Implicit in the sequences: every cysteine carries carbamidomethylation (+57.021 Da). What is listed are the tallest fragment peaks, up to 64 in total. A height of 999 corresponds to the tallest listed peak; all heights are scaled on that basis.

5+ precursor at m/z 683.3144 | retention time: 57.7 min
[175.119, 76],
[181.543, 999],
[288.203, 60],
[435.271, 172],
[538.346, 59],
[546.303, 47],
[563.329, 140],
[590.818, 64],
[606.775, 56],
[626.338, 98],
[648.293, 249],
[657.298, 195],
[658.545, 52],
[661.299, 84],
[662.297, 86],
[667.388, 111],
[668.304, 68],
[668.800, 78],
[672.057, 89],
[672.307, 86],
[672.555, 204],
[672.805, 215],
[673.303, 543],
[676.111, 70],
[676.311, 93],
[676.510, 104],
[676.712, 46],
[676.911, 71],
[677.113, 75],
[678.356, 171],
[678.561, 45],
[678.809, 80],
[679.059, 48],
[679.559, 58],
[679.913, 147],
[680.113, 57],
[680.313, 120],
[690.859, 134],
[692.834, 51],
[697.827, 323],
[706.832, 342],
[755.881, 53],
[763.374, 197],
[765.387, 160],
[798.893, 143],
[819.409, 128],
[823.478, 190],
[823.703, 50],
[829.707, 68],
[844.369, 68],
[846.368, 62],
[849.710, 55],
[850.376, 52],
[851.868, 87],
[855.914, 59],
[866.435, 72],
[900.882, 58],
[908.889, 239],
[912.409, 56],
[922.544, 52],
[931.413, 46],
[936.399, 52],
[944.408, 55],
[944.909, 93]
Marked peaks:
y1 +R 175.119
y2 +L 288.203
y3 +F 435.271
y4 +Q 563.329
y5 +D 678.356
y6 +S 765.387
y7 +T 866.435
y11++ 661.299
y14++ +SFM[Oxidation] 851.868
y15++ +N 908.889
y16++ +A 944.408
b11++ 606.775
b12++ +T 657.298
b13++ +V 706.832
b14++ +I 763.374
b15++ +A 798.893
b16++ +N 855.914
b23+++ 849.710
b25+++ +TS 912.409
y4-NH3 546.303
b12-H2O++ 648.293
b13-H2O++ 697.827
precursor-NH3^5 679.913
precursor-NH3^5 M+1 680.113
precursor-NH3^5 M+2 680.313
y16++ M+1 944.909
Hits:
#1 DAVRN[Deamidated]SVCHTATVIANSFM[Oxidation]HCGTTSDQFLR, probability 0.75

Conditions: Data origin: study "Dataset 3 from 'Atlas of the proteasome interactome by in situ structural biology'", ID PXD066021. Species: Homo sapiens. Proteasomes in HCT116 cells with a biotin-tagged RPN11 subunit were crosslinked in situ with SDA and UV light. Crosslinked proteasomes were pulled down and analysed by crosslinking mass spectrometry to map interactions. Crosslinked peptides were enriched by size-exclusion and strong cation exchange fractionation. Recorded for this sample: strain: HCT116; material: cells; genotype: RPN11 biotin-TEV tagged knock-in; treatment: in situ SDA UV crosslinking. Digest: trypsin. The measurements were made on Orbitrap Eclipse.